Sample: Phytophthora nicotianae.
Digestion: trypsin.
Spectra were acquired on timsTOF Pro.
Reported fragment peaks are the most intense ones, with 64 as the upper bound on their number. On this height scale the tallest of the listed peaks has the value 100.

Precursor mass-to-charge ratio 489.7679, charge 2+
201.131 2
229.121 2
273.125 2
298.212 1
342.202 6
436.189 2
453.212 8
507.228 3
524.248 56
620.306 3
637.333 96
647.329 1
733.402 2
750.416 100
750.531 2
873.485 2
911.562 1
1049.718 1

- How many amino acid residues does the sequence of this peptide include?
  Number of residues: 8.

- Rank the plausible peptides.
  DILLAYDR - high

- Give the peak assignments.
  - b2, 229.121
- internal LLA, 298.212
- b3, 342.202
- y3-NH3, 436.189
- y3, 453.212
- y4-NH3, 507.228
- y4, 524.248
- y5-NH3, 620.306
- y5, 637.333
- y6, 750.416

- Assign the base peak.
  The signal at m/z 750.416 corresponds to y6, namely the last 6 residues (LLAYDR), charge 1+.

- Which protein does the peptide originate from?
  40S ribosomal protein S16 (L917_10242, W2L176), residues 127 to 134 (shared; other genes: 2).